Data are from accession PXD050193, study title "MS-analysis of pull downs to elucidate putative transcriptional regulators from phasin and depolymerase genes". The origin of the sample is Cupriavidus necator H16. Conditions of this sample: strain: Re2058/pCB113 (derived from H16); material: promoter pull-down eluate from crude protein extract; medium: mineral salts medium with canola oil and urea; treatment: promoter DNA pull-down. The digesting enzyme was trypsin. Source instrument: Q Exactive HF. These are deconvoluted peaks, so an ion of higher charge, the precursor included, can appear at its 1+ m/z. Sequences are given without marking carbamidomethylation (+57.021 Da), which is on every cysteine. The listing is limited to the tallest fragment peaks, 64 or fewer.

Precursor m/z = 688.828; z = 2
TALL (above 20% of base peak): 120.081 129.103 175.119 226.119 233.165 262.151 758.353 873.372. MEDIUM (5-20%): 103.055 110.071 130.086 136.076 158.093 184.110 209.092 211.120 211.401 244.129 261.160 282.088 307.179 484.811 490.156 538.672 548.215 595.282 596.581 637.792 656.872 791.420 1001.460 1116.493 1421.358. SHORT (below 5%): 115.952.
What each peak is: 120.081 -> immonium F, 136.076 -> immonium Y, 158.093 -> y1-17, 175.119 -> y1, 233.165 -> a2, 244.129 -> int. DK, 261.160 -> b2, 262.151 -> y2, 595.282 -> y5, 873.372 -> y7, 1001.460 -> y8, 1116.493 -> y9
Peptide matches:
#1 FIDKDYGFESR - 99%
Modifications: none; Chemical formula: C63H89N15O20; Monoisotopic mass: 1375.6408 Da; Backbone bonds with an ion: 6 of 10; Source protein: Acyl-CoA dehydrogenase (H16_A1068, Q0KCR2); Location: 19-29; Species: Cupriavidus necator; Measured neutral mass: 1375.641 Da